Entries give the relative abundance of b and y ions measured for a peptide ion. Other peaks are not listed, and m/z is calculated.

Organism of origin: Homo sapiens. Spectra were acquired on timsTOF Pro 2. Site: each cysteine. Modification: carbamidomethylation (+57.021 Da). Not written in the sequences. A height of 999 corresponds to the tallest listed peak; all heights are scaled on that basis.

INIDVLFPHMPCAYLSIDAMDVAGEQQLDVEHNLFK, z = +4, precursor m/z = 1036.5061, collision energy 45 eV
	228.134 / 536 "b2+"
	341.218 / 597 "b3+"
	456.245 / 512 "b4+"
	521.308 / 828 "y4+"
	555.314 / 779 "b5+"
	658.367 / 451 "y5+"
	668.398 / 280 "b6+"
	685.857 / 536 "y11++"
	754.873 / 122 "b13++"
	778.889 / 390 "y13++"
	787.410 / 536 "y6+"
	814.407 / 707 "y14++"
	815.466 / 292 "b7+"
	836.405 / 122 "b14++"
	886.478 / 719 "y7+"
	921.455 / 122 "y16++"
	986.975 / 268 "y17++"
	1001.505 / 122 "y8+"
	1080.007 / 402 "y19++"
	1114.589 / 597 "y9+"
	1136.549 / 280 "y20++"
	1180.065 / 999 "y21++"
	1180.618 / 268 "b10+"
	1236.607 / 463 "y22++"
	1242.648 / 390 "y10+"
	1318.139 / 122 "y23++"
	1353.658 / 256 "y24++"
	1370.706 / 122 "y11+"
	1437.702 / 268 "b12+"
	1482.199 / 451 "y26++"
	1499.749 / 134 "y12+"
	1556.770 / 134 "y13+"
	1627.807 / 280 "y14+"
	1664.775 / 256 "y29++"
	1671.802 / 378 "b14+"

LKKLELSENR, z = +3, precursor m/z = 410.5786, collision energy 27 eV
	175.119 / 342 "y1+"
	253.122 / 45 "y4++"
	289.162 / 688 "y2+"
	370.281 / 126 "b3+"
	418.204 / 126 "y3+"
	494.775 / 103 "y8++"
	505.237 / 999 "y4+"
	558.822 / 301 "y9++"
	612.408 / 95 "b5+"
	618.321 / 185 "y5+"
	747.363 / 166 "y6+"
	860.447 / 243 "y7+"
	988.542 / 175 "y8+"

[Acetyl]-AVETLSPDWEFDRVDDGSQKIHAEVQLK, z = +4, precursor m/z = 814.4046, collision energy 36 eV
	213.123 / 92 "b2+"
	342.166 / 490 "b3+"
	443.214 / 500 "b4+"
	469.277 / 638 "y8++"
	487.324 / 453 "y4+"
	533.324 / 823 "y9++"
	556.298 / 999 "b5+"
	643.330 / 453 "b6+"
	669.380 / 684 "y12++"
	687.404 / 92 "y6+"
	824.462 / 703 "y7+"
	1107.561 / 472 "y19++"
	1200.601 / 111 "y20++"
	1320.122 / 92 "b23++"
	1337.754 / 194 "y12+"
	1350.157 / 213 "y23++"